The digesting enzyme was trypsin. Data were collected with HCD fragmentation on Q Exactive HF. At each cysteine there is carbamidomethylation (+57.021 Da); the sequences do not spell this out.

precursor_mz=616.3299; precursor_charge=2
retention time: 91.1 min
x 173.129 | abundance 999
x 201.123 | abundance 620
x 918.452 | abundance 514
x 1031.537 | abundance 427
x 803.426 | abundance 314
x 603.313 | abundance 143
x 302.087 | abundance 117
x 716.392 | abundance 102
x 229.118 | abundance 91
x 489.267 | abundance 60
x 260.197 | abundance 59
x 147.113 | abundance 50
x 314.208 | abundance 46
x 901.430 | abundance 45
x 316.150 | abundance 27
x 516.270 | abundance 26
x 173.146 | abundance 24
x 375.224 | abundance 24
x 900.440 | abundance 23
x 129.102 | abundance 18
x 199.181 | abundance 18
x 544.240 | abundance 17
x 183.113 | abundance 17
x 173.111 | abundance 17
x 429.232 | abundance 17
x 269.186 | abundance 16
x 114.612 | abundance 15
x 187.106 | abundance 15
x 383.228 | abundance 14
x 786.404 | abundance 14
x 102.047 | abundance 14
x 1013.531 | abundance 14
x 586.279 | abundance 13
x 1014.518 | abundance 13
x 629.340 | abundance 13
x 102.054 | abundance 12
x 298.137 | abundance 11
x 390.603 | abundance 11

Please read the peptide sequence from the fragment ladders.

The precursor has m/z 616.3299 and charge 2+, which gives a neutral mass of 1230.645 Da.

In the y series, reading runs from the C-terminus and begins at water plus a proton (19.018):
y1 147.113: +128.095 = K
y2 260.197: +113.084 = L/I
y3 375.224: +115.027 = D
y4 489.267: +114.043 = N
y5 603.313: +114.046 = N
y6 716.392: +113.079 = L/I
y7 803.426: +87.034 = S
y8 918.452: +115.026 = D
y9 1031.537: +113.085 = L/I
How far from the last y ion to MH+? 200.12 = tentatively L/I + S, or T + V, order unknown

Beginning at a proton (1.007), read the b ions from the N-terminus:
b2 201.123: +200.116 = tentatively L/I + S, or T + V, order unknown
b3 314.208: +113.085 = L/I
b4 429.232: +115.024 = D
b5 516.270: +87.038 = S

What the steps support is [gap 200.116]LDSLNNDLK; they leave the rest open. L stands for leucine or isoleucine, which have the same mass.

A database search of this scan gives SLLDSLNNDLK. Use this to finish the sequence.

Gap 200.116 -> SL (200.116)
Peptide mass: 1230.646 Da (calculated).

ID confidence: 99%
Identified fragments:
* 147.113 = y1
* 260.197 = y2
* 375.224 = y3
* 489.267 = y4
* 603.313 = y5
* 716.392 = y6
* 803.426 = y7
* 918.452 = y8
* 1031.537 = y9
* 201.123 = b2
* 314.208 = b3
* 429.232 = b4
* 516.270 = b5
* 129.102 = y1-H2O
* 586.279 = y5-NH3
* 786.404 = y7-NH3
* 900.440 = y8-H2O
* 901.430 = y8-NH3
* 1013.531 = y9-H2O
* 1014.518 = y9-NH3
* 183.113 = b2-H2O
* 173.129 = a2
* 229.118 = LD internal
* 298.137 = LDS-H2O internal
* 316.150 = LDS internal